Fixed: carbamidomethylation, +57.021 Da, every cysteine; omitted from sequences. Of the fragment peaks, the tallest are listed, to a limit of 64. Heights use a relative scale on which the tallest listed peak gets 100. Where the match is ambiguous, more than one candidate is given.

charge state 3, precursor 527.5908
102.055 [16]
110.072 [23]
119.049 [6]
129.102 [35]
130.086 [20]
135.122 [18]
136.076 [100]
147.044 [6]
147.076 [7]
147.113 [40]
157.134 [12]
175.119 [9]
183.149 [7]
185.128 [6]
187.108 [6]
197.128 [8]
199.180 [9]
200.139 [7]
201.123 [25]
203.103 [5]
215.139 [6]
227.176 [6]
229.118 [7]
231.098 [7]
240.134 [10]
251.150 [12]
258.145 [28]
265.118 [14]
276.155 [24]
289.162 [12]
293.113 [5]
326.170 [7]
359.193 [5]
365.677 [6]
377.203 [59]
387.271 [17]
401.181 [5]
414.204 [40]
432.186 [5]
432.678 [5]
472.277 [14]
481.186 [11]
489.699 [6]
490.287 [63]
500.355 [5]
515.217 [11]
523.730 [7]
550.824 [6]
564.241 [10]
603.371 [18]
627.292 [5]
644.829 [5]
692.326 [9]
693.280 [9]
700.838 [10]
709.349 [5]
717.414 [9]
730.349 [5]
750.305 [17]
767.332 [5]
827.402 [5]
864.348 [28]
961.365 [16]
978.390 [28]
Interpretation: YERDEGNNLLTEK
Reliability: 99%
Other candidates: none found
Modified residues: none
Calculated mass: 1579.7478 Da
Bond coverage: 11 of 12
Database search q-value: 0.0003
Protein: SPARC (Sparc, P07214)
Taxon: Mus musculus
Labelled peaks: {"E immonium": 102.055, "y1-H2O": 129.102, "y1-NH3": 130.086, "Y immonium": 136.076, "y1": 147.113, "internal-LT-H2O": 197.128, "internal-LL-CO": 199.180, "internal-TE-CO": 203.103, "internal-LT": 215.139, "internal-LL": 227.176, "internal-TE": 231.098, "y2-H2O": 258.145, "a2": 265.118, "y2": 276.155, "b2": 293.113, "y3-H2O": 359.193, "y3": 377.203, "internal-ERD": 401.181, "b3-NH3": 432.186, "b7++": 432.678, "y4-H2O": 472.277, "b8-NH3++": 481.186, "b8++": 489.699, "y4": 490.287, "b4": 564.241, "y5": 603.371, "y11++": 644.829, "b5": 693.280, "y12-NH3++": 700.838, "y12++": 709.349, "y6": 717.414, "b6": 750.305, "b7": 864.348, "b8-NH3": 961.365, "b8": 978.390}

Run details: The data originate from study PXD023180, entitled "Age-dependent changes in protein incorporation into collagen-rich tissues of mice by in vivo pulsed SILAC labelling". The biological source of the sample is Mus musculus. Recorded for this sample: treatment: pulsed SILAC heavy lysine diet. Digestion protease: trypsin. The spectra were recorded with HCD fragmentation.